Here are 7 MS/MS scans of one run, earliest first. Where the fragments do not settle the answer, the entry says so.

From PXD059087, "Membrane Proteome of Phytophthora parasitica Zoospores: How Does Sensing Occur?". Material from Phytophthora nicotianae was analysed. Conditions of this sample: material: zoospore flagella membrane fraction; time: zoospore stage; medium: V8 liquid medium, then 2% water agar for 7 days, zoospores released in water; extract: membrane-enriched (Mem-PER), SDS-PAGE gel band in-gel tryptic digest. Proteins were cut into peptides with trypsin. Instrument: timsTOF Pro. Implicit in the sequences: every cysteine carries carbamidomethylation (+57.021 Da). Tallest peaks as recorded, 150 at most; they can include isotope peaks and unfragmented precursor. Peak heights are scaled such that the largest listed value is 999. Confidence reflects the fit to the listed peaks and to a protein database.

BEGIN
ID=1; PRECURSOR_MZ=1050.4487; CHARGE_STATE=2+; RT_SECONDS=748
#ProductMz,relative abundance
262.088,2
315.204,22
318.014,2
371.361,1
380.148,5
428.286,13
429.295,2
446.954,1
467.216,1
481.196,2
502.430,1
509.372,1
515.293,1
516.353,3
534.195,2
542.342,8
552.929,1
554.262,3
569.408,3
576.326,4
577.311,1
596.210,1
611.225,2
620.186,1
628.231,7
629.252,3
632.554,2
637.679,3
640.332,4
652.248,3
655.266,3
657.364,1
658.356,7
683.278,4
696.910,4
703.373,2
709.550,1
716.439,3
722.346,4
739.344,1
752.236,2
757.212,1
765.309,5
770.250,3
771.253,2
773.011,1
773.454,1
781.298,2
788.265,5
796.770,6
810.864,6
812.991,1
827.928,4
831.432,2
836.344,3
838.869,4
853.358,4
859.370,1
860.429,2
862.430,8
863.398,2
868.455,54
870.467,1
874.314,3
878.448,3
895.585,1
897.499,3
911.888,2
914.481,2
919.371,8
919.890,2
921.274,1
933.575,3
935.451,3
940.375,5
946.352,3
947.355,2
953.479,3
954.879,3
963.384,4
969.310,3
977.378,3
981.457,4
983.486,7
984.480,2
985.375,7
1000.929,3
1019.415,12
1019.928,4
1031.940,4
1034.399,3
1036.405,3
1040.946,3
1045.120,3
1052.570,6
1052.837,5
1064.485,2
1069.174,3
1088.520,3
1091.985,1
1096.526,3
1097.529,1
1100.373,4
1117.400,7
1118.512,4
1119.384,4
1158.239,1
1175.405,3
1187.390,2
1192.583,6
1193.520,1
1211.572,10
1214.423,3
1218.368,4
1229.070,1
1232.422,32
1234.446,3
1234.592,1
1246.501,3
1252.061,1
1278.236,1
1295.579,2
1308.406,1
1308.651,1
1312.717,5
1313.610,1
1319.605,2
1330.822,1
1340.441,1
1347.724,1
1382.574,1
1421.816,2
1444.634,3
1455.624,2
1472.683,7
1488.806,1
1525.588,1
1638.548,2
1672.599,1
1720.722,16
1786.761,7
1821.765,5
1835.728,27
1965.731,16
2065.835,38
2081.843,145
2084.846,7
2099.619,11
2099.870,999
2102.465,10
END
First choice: TYDTM[Oxidation]CTNNDPNNN[Deamidated]LPAK
Posterior probability: 0.35
Could also be: TYDTM[Oxidation]CTNNDPNN[Deamidated]NLPAK, probability 0.25; TYDTM[Oxidation]CTNNDPN[Deamidated]NNLPAK, probability 0.25
Fragment matches (top candidate):
315.204	y3
380.148	b3
428.286	y4
481.196	b4
628.231	b5
640.332	y6-NH3
657.364	y6
770.250	b6-H2O
771.253	b6-H2O M+1
788.265	b6
868.455	y8
983.486	y9
1100.373	b9-NH3
1117.400	b9
1211.572	y11
1214.423	b10-H2O
1232.422	b10
1295.579	y12-NH3
1455.624	y13-NH3
1672.599	b14
1720.722	y15
1835.728	y16
2099.870	parent

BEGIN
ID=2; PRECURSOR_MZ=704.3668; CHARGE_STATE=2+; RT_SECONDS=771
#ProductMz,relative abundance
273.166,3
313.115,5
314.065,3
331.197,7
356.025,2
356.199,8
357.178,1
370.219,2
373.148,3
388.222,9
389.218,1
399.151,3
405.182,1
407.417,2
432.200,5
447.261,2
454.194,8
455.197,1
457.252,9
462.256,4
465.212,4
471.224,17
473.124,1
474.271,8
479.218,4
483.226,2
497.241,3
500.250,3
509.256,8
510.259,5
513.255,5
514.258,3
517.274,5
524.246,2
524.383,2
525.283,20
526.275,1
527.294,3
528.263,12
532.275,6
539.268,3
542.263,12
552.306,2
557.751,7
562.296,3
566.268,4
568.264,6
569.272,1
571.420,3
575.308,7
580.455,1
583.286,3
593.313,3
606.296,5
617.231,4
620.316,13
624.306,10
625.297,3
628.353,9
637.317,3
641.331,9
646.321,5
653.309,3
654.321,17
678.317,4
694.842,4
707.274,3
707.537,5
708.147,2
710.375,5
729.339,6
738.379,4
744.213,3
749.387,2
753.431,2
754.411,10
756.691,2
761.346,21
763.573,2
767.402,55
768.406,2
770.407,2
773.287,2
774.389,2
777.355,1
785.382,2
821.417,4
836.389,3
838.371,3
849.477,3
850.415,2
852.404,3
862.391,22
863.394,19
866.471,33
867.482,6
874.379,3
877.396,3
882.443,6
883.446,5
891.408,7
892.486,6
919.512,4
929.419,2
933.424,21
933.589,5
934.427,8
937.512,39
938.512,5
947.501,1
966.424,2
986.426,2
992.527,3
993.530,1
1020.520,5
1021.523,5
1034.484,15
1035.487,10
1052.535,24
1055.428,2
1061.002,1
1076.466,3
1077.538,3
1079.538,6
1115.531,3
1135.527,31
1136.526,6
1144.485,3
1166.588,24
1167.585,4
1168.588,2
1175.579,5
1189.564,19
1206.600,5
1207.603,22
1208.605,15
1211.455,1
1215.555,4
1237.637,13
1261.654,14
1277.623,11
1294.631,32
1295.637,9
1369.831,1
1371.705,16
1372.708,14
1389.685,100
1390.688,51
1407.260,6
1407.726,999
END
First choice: LGANDAVLEHGPSK
Posterior probability: 0.99
Precursor mass error: +2.6 ppm
Peptide ends: one end was not made by the enzyme
Order not shown by the fragments: P12-K14
Fragment matches:
331.197	y3
356.199	b4
388.222	y4
454.194	b5-NH3
455.197	b5-NH3 M+1
471.224	b5
524.246	b6-H2O
525.283	y5
539.268	b11++
542.263	b6
624.306	b7-NH3
641.331	b7
654.321	y6
749.387	y7-H2O
754.411	b8
767.402	y7
768.406	y7 M+1
866.471	y8
867.482	y8 M+1
919.512	y9-H2O
937.512	y9
938.512	y9 M+1
1020.520	b10
1021.523	b10 M+1
1052.535	y10
1077.538	b11
1166.588	y11
1167.585	y11 M+1
1168.588	y11 M+2
1237.637	y12
1277.623	y13-NH3
1294.631	y13
1295.637	y13 M+1
1407.726	parent

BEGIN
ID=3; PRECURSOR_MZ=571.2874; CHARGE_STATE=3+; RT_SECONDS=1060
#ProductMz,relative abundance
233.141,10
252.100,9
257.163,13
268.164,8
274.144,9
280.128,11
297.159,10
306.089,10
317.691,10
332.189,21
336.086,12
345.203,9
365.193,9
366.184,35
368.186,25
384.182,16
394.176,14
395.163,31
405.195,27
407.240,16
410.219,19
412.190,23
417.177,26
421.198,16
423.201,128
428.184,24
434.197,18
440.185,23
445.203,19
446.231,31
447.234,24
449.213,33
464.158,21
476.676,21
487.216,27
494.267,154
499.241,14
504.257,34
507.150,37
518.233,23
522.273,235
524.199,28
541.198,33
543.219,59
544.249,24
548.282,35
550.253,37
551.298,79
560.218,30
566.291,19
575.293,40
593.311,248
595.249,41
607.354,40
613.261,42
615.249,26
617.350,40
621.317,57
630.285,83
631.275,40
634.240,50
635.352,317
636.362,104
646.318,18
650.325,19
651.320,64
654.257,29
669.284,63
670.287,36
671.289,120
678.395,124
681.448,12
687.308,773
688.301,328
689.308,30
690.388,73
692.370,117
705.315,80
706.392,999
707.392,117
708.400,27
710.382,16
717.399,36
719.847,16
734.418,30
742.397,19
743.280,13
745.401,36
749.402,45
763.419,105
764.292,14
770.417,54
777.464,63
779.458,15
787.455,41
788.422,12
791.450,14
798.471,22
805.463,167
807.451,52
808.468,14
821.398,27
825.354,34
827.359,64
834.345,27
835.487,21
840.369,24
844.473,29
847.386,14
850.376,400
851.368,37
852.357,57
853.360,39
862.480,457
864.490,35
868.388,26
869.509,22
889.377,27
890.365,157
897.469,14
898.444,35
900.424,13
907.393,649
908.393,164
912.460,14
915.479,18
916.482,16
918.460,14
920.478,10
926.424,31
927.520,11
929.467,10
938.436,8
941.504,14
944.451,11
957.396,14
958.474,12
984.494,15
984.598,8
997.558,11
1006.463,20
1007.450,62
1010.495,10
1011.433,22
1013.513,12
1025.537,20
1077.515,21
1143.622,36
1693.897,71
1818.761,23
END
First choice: LDHGVLAVGYGSD[Dehydrated]NGQK
Posterior probability: 0.60
Could also be: LDHGVLAVGYGS[Dehydrated]DNGQK, probability 0.25
Fragment matches (top candidate):
257.163	y2-H2O
332.189	y3
366.184	b3
405.195	b4-H2O
407.240	internal-HGVL
417.177	y8-NH3++
423.201	b4
445.203	y9-H2O++
446.231	y4
504.257	b5-H2O
522.273	b5
607.354	a6
613.261	y6-NH3
617.350	b6-H2O
630.285	y6
635.352	b6
669.284	y7-H2O
670.287	y7-H2O M+1
678.395	a7
687.308	y7
706.392	b7
707.392	b7 M+1
708.400	b7 M+2
777.464	a8
787.455	b8-H2O
805.463	b8
844.473	b9-H2O
850.376	y8
862.480	b9
889.377	y9-H2O
890.365	y9-NH3
907.393	y9
908.393	y9 M+1
1006.463	y10
1025.537	b10
1077.515	y11

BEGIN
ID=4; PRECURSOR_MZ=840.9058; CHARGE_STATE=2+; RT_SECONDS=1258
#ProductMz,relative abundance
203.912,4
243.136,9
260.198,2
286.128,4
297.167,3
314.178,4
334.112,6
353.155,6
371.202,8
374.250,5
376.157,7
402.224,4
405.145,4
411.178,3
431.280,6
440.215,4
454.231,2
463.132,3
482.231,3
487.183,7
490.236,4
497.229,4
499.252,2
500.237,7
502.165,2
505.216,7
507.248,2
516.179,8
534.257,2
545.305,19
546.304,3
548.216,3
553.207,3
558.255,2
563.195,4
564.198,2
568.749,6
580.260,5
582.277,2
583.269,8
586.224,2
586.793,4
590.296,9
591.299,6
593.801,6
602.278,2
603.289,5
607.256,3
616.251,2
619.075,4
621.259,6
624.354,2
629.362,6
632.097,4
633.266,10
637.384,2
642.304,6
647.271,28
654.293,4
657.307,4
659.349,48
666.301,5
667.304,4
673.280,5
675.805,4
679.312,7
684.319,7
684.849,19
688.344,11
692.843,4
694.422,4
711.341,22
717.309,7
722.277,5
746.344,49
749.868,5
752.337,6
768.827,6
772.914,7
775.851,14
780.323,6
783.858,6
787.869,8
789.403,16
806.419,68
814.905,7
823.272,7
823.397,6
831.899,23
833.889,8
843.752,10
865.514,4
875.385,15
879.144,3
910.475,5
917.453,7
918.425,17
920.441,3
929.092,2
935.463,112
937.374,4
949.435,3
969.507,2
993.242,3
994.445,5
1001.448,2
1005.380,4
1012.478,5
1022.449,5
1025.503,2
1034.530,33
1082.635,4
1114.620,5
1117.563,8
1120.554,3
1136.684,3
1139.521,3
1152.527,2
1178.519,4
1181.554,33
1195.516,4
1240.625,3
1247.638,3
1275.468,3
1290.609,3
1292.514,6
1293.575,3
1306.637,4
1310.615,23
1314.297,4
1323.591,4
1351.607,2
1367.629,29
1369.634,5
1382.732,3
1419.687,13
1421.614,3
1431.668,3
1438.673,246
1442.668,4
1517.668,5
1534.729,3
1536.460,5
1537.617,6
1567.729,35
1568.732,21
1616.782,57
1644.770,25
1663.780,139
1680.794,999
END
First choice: IQ[Deamidated]AGEM[Oxidation]VEFNNGNIK
Posterior probability: 0.98
Precursor mass error: +8.7 ppm
Order not shown by the fragments: N11-N13, I14-K15
Fragment matches:
243.136	b2
260.198	y2
314.178	b3
376.157	internal-EM[Oxidation]V
405.145	internal-AGEM[Oxidation]
482.231	b5-H2O
500.237	b5
545.305	y5
546.304	y5 M+1
582.277	y10-H2O++
647.271	b6
659.349	y6
675.805	y12-NH3++
684.319	y12++
746.344	b7
775.851	y14-NH3++
789.403	y7-NH3
806.419	y7
831.899	parent-H2O++
875.385	b8
917.453	y8-H2O
918.425	y8-NH3
935.463	y8
1022.449	b9
1034.530	y9
1117.563	y10-CH4SO
1181.554	y10
1293.575	y11-NH3
1310.615	y11
1367.629	y12
1421.614	b13
1438.673	y13
1517.668	b14-NH3
1567.729	y14
1568.732	y14 M+1
1680.794	parent

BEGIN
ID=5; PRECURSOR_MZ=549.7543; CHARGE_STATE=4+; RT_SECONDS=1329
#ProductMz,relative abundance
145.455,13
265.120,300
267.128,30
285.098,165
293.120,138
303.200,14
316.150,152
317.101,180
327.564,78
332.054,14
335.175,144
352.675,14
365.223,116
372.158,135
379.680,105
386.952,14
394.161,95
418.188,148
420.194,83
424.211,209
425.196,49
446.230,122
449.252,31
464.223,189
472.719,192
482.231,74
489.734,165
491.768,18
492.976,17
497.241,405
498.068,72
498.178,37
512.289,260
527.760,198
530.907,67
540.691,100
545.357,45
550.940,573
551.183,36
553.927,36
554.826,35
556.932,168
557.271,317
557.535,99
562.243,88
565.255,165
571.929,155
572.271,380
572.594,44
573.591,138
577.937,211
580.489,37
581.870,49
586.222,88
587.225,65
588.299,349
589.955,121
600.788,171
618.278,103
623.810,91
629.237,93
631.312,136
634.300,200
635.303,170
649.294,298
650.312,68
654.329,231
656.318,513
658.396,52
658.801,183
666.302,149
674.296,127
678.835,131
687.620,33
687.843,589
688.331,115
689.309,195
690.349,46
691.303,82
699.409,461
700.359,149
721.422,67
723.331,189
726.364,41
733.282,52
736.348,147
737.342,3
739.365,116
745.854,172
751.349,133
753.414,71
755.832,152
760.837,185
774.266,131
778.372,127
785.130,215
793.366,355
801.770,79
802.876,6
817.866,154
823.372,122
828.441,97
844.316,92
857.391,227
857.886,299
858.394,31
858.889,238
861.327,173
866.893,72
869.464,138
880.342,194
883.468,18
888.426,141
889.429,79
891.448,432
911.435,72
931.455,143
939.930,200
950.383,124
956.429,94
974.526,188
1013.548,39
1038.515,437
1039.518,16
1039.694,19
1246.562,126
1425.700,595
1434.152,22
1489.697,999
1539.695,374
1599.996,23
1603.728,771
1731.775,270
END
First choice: YETAQNN[Deamidated]GAAHFLEHM[Oxidation]AFK
Posterior probability: 0.65
Could also be: YETAQ[Deamidated]NNGAAHFLEHM[Oxidation]AFK, probability 0.15; YETAQN[Deamidated]NGAAHFLEHM[Oxidation]AFK, probability 0.10
Fragment matches (top candidate):
265.120	a2
293.120	b2
365.223	y3
394.161	b3
446.230	y7++
497.241	y13+++
562.243	b15+++
577.937	y15+++
588.299	y9++
623.810	y10++
650.312	y11-H2O++
678.835	y12-H2O++
687.843	y12++
736.348	y13-H2O++
778.372	y6
793.366	y14-H2O++
857.391	y15-H2O++
857.886	y15-NH3++
858.394	y15-NH3++ M+1
861.327	b8-H2O
891.448	y7
950.383	b9
1038.515	y8
1039.518	y8 M+1
1425.700	y13-CH4SO
1489.697	y13
1603.728	y14
1731.775	y15

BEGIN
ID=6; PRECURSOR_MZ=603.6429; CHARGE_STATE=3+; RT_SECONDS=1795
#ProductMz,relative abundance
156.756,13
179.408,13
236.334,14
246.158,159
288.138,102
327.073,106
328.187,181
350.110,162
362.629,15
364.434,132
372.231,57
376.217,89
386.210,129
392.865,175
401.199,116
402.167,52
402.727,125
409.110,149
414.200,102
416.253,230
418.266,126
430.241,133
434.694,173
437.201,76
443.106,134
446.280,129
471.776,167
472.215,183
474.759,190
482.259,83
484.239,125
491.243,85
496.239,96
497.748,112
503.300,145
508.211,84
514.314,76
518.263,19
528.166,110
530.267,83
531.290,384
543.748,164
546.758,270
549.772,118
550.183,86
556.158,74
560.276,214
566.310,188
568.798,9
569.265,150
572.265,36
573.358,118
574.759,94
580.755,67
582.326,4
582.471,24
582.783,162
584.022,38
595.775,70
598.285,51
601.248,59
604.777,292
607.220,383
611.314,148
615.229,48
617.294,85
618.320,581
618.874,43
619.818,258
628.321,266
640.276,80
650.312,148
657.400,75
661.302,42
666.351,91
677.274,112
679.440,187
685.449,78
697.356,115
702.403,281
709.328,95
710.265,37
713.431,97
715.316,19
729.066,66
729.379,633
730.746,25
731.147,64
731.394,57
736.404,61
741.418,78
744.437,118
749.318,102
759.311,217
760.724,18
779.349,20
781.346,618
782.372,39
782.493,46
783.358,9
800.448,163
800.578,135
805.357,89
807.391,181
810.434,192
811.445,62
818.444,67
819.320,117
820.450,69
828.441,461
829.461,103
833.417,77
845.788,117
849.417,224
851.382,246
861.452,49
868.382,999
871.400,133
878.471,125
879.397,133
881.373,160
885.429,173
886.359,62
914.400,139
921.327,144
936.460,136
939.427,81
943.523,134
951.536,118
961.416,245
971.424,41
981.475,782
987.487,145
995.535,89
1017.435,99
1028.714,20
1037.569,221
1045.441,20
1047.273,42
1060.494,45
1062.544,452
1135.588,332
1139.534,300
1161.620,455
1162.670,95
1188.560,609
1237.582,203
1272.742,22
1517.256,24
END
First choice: SLQETGIVLSM[Dioxidation]SDGIAR
Posterior probability: 0.40
Fragment matches:
246.158	y2
434.694	y8++
491.243	y9++
531.290	y5
598.285	b6-H2O
618.320	y6
729.379	b7
781.346	y7
800.448	a8
810.434	b8-H2O
828.441	b8
861.452	y16++
868.382	y8
981.475	y9
1062.544	y10-H2O

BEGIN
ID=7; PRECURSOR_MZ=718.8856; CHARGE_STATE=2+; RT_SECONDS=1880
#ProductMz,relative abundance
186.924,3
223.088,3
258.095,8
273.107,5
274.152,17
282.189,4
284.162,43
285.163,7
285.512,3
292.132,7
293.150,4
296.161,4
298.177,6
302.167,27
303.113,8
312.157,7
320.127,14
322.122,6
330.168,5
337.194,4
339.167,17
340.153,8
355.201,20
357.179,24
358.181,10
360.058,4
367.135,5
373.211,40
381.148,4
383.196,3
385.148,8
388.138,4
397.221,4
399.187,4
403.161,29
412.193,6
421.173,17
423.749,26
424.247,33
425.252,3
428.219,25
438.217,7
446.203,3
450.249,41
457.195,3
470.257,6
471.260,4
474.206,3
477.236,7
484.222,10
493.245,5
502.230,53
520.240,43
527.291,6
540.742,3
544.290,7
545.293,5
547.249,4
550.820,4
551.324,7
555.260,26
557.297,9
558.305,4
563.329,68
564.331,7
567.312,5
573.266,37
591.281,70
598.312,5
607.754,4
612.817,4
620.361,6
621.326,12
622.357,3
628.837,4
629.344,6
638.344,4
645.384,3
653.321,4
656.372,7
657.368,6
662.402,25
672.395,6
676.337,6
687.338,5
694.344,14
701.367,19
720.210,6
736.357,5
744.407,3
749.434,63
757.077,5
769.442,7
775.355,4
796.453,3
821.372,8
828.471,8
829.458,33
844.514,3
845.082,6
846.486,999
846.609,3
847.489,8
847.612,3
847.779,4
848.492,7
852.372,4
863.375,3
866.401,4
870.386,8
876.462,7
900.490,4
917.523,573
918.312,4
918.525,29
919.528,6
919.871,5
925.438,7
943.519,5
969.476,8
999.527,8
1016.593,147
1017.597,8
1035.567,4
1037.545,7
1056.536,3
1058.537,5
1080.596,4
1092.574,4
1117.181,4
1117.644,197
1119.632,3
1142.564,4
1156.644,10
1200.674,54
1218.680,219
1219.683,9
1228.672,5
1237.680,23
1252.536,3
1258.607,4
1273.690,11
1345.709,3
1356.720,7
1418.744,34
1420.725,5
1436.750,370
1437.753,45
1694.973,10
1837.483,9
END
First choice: W[Dioxidation]TTVAPSVLFQR
Posterior probability: 0.90
Precursor mass error: +7.4 ppm
Order not shown by the fragments: F10-R12
Fragment matches:
284.162	internal-PSV
285.163	internal-PSV M+1
292.132	a2
320.127	b2
355.201	internal-VAPS
373.211	internal-TTVA
403.161	b3-H2O
421.173	b3
423.749	y7++
450.249	y3
502.230	b4-H2O
520.240	b4
563.329	y4
564.331	y4 M+1
573.266	b5-H2O
591.281	b5
645.384	y5-NH3
662.402	y5
749.434	y6
775.355	b7
828.471	y7-H2O
829.458	y7-NH3
846.486	y7
847.489	y7 M+1
848.492	y7 M+2
900.490	y8-NH3
917.523	y8
918.525	y8 M+1
919.528	y8 M+2
1016.593	y9
1017.597	y9 M+1
1117.644	y10
1200.674	y11-H2O
1218.680	y11
1219.683	y11 M+1